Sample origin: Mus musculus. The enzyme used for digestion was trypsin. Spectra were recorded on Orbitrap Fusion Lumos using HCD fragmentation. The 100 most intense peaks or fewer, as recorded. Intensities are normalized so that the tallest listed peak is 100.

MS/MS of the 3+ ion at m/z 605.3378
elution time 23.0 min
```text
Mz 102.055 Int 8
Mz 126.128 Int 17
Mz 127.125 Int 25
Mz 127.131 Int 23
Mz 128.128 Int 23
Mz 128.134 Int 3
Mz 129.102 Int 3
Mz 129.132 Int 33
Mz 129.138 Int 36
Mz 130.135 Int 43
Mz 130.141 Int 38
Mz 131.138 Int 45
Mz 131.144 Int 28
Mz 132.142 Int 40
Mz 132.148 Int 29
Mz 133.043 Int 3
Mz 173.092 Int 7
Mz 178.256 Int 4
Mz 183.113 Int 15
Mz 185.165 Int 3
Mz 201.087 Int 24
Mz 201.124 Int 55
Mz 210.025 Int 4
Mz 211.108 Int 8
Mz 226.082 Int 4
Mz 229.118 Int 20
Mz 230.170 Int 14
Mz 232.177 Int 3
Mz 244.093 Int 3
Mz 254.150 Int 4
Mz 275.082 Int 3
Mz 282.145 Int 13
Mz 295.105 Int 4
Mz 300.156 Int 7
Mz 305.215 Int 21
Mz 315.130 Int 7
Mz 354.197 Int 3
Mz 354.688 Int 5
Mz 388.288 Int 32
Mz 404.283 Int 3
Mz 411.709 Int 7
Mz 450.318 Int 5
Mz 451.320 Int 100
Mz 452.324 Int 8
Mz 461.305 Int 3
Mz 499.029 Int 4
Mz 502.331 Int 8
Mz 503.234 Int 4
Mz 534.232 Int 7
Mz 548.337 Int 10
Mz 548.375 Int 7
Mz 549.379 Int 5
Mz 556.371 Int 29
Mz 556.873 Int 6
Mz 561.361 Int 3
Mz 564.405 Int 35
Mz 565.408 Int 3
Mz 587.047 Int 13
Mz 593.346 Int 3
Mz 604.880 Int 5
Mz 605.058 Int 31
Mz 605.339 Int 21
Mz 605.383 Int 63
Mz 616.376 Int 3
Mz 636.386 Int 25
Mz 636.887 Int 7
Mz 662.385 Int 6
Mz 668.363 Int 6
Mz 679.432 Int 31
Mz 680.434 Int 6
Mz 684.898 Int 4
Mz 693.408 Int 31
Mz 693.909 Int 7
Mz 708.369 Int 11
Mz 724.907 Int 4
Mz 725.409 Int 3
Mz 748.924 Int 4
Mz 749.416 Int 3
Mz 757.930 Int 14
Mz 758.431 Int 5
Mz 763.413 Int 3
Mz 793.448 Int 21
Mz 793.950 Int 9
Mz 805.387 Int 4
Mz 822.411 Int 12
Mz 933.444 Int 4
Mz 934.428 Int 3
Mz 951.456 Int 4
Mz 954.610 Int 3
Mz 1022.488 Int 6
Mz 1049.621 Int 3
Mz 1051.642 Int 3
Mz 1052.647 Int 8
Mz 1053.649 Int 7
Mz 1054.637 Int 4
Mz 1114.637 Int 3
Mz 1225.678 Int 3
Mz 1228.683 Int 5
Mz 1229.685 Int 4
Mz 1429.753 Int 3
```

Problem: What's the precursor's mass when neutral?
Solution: Result 1812.992 Da; calc: (m/z − 1.00728) × 3.

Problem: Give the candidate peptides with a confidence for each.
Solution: {"EVAENC(+57.02)K(+304.21)DIK(+304.21)": "very strong, 99%"}

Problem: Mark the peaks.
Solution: y1+ 451.320 | a2+ 201.124 | reporter 131.138 | reporter 130.135 | reporter 132.142 | reporter 130.141 | reporter 129.138 | y2+ 564.405 | reporter 129.132 | y3+ 679.432 | y6++ 693.408 | reporter 132.148 | y4++ 556.371 | reporter 131.144 | reporter 127.125 | y5++ 636.386 | internal-AE 201.087 | reporter 127.131 | reporter 128.128 | precursor+++ 605.339 | tag ion 305.215 | y8++ 793.448 | b2+ 229.118 | reporter 126.128 | y7++ 757.930 | b3-H2O+ 282.145 | internal-NC(+57.02)K(+304.21)D 822.411 | internal-C(+57.02)K(+304.21)D 708.369 | internal-K(+304.21)D 548.337 | y8++ iso1 793.950 | y1+ iso1 452.324 | a1+ 102.055 | b2-H2O+ 211.108 | y6++ iso1 693.909 | internal-AE-CO 173.092 | internal-AEN 315.130 | b3+ 300.156 | y5++ iso1 636.887 | y3+ iso1 680.434 | y4++ iso1 556.873 | y7++ iso1 758.431 | internal-EN-H2O 226.082 | y6-NH3++ 684.898 | y7-H2O++ 748.924 | internal-EN 244.093 | y2+ iso1 565.408 | y7-NH3++ 749.416 | reporter 128.134 | internal-NC(+57.02) 275.082 | immonium C(cam) 133.043

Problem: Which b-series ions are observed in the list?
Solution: b2 and b3.

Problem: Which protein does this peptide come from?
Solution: Isocitrate dehydrogenase [NAD] subunit alpha, mitochondrial (Idh3a, Q9D6R2), residues 217 to 226.

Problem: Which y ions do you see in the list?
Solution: y1, y2, y3, y4, y5, y6, y7 and y8.

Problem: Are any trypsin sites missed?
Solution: Missed sites: 1, after K7.